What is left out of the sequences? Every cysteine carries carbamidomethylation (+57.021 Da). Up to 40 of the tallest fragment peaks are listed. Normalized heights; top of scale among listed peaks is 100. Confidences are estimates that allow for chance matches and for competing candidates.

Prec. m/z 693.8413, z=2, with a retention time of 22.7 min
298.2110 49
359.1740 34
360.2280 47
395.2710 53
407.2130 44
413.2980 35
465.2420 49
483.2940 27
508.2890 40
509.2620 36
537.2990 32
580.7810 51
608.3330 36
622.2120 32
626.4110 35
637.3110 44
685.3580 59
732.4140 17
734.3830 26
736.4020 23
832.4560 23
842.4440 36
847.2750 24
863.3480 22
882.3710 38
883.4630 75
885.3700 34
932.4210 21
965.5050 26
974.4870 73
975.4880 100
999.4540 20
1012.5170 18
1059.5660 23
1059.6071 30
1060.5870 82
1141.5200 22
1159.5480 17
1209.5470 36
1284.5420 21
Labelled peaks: y3 +VNK at 360.23; y5 +TF at 608.33; y6 +Q at 736.40; y7 +F at 883.46; y8 +E at 1012.52; y9 +M[Oxidation] at 1159.55; y9-H2O at 1141.52; b7-NH3 at 863.35
Assignment: INM[Oxidation]EFQTFVNK [almost certain]
Chemical formula: C62H95N15O19S
Precursor error: +2.2 ppm
Matched intensity: 17%
Bond coverage: 6 of 10
Measured neutral mass: 1385.668 Da
Order taken from the database: I1-N2, T7-F8, V9-K11

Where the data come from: The origin of the sample is Nicotiana benthamiana. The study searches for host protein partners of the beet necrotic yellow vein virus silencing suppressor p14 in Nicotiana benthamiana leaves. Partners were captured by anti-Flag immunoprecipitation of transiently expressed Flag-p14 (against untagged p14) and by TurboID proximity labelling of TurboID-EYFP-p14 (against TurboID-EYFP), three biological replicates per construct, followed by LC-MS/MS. Enzyme used for proteolysis: trypsin.